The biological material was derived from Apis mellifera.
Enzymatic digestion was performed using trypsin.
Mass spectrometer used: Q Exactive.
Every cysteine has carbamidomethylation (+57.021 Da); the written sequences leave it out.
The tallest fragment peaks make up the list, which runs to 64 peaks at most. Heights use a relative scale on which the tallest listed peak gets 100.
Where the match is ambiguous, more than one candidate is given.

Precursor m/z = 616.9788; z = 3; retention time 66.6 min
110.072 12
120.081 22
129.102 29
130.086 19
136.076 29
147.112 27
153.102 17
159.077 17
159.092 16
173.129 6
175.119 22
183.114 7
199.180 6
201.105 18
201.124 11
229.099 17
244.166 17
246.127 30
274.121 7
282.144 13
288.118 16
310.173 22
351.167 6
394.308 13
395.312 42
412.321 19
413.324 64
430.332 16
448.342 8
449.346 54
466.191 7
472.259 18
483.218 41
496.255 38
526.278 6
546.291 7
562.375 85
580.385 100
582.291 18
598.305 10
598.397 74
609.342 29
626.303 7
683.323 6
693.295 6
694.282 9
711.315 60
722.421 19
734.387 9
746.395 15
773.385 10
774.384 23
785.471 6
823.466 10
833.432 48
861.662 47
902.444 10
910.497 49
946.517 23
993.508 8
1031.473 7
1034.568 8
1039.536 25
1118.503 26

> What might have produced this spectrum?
{"PMPPSSNVESTLIWYK": "99%"}

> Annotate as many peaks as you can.
711.315 = b7; 910.497 = y7; 483.218 = int. PPSSN; 496.255 = y3; 129.102 = y1-18; 136.076 = Y immonium; 609.342 = y4; 147.112 = y1; 1039.536 = y8; 310.173 = y2; 130.086 = y1-17; 722.421 = y5; 201.105 = a2; 229.099 = b2; 159.092 = W immonium; 282.144 = int. PPS; 823.466 = y6; 694.282 = b7-17; 693.295 = b7-18

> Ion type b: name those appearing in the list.
b2 and b7.